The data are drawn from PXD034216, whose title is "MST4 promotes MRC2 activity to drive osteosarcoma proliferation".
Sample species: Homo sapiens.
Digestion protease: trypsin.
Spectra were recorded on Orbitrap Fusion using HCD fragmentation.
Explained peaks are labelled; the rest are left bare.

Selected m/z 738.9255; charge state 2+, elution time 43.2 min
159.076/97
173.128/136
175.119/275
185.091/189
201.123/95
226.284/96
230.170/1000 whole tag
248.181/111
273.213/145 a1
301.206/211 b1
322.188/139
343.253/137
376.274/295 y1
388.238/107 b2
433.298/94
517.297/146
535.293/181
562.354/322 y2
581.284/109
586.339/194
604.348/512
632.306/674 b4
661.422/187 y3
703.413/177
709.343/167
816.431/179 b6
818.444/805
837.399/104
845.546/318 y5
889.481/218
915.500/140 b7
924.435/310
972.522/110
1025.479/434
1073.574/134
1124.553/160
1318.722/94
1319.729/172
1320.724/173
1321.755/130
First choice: (+229.16)-ASEN(+0.98)AIVWK(+229.16) (prob. 99%)
Modifications: a TMT 6/10/11-plex tag on the N-terminus, deamidation on N4 and a TMT 6/10/11-plex tag on K9
Precursor error: -1.7 ppm
Intensity explained: 39%
Bond coverage: 6 of 8
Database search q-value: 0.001
From protein: AP-2 complex subunit mu (AP2M1, Q96CW1)
Species: Homo sapiens
Measured neutral mass: 1475.836 Da
Residues whose order the peaks leave open: E3-N4, A5-I6